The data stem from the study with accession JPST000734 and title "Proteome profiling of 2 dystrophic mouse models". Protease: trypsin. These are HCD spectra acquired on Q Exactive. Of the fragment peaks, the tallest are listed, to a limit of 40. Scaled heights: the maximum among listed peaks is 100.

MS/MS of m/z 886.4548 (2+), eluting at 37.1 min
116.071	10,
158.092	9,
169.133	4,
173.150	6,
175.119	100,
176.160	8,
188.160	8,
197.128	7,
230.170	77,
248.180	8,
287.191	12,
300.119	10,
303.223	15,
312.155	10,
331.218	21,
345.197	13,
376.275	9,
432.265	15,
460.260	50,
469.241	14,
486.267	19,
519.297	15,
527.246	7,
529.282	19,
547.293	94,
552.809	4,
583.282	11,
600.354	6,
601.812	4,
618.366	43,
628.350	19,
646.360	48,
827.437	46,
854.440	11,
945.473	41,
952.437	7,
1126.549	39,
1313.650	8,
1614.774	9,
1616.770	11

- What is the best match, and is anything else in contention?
  [TMT6plex]-TESVPSDINNPVDR
Confidence in the match: 0.99

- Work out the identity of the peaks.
    175.119 y1
  486.267 y4
  827.437 y7
  1126.549 y10
  331.218 b1
  460.260 b2
  547.293 b3
  646.360 b4
  945.473 b7
  158.092 y1-17
  469.241 y4-17
  583.282 y5-17
  529.282 b3-18
  628.350 b4-18
  303.223 a1
  432.265 a2
  519.297 a3
  618.366 a4
  169.133 int VP-28
  197.128 int VP
  300.119 int PSD
  312.155 int PVD
  527.246 int PSDIN
  230.170 intact tag